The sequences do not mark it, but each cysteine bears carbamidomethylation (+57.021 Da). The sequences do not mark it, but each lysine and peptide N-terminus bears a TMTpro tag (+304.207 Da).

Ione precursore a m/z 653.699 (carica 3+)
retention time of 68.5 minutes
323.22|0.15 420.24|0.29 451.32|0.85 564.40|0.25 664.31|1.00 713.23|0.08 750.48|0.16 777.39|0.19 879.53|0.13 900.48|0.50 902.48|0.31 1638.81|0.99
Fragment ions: 420.24 is b1, 451.32 is y1, 564.40 is y2, 664.31 is b3, 750.48 is y3, 777.39 is b4, 879.53 is y4
Candidates:
1. DEDLFREWLK, 99%
Modifications: only the fixed ones | Chemical formula: C78[13C]14H141N17[15N]4O25 | Bond coverage: 7 of 9 | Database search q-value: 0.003 | Neutral mass: 1958.075 Da | Stretches of unproven order: E2-D3, F5-R6

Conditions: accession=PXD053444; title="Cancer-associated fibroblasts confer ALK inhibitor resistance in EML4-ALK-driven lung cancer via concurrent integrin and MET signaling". Sample from Homo sapiens. Recorded for this sample: run type: fraction series; extract: whole proteome (no phospho-enrichment); tmt channels: vehicle (DMSO) or ALK inhibitor (AL1), monoculture or coculture with fibroblasts, 4 replicates each; fraction: 16. The protein sample was treated with trypsin for digestion. Run on Q Exactive.